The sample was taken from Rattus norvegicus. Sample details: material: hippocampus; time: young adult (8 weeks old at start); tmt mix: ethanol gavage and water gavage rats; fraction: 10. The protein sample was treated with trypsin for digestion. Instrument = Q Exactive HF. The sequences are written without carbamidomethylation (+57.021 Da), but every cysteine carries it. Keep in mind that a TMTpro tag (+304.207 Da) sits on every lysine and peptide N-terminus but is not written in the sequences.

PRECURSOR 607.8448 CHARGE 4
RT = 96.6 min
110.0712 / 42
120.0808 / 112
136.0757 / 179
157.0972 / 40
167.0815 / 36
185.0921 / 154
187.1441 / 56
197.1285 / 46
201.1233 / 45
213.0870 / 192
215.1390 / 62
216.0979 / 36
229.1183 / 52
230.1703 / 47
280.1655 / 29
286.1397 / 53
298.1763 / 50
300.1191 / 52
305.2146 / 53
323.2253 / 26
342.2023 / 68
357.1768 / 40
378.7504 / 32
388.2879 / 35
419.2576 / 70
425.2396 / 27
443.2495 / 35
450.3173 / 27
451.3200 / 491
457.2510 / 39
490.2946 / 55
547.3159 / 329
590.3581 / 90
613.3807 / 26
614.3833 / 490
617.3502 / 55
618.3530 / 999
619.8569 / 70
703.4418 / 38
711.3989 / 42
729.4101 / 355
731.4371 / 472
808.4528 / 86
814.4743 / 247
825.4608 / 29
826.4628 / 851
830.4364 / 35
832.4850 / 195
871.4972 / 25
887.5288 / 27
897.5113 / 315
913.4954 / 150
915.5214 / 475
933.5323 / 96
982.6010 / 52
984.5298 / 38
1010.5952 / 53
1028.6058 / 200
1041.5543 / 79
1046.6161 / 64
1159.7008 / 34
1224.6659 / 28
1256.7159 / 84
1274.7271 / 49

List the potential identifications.
- NAGALTTLLDLGASPDYK, probability 0.99

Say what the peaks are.
b4	618.3530
y4	826.4628
y1	451.3200
y2	614.3833
b7-H2O	915.5214
b5	731.4371
y3	729.4101
b3	547.3159
b6-H2O	814.4743
b8-H2O	1028.6058
b6	832.4850
internal-PD	213.0870
imm. Y	136.0757
internal-SP	185.0921
y5	913.4954
b7	933.5323
a4	590.3581
y4-H2O	808.4528
b10-H2O	1256.7159
y7	1041.5543
b1	419.2576
internal-LLD	342.2023
b8	1046.6161
internal-LT	215.1390
internal-LT-CO	187.1441
b2	490.2946
internal-DLG	286.1397
intact tag	305.2146
internal-LD	229.1183
internal-SPD	300.1191
b10	1274.7271
internal-LT-H2O	197.1285
internal-LD-CO	201.1233
y3-H2O	711.3989
internal-DLGA	357.1768
internal-SP-CO	157.0972
y5^2	457.2510
a5	703.4418
y6	984.5298
internal-GAS	216.0979
internal-SP-H2O	167.0815
internal-TLLD	443.2495
b9	1159.7008

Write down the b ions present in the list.
b1, b2, b3, b4, b5, b6, b7, b8, b9 and b10.

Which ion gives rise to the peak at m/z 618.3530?
m/z 618.3530, ion b4, the first 4 residues (NAGA), charge 1+.

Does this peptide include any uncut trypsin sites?
Missed sites: 0.

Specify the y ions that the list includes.
y1, y2, y3, y4, y5, y6 and y7.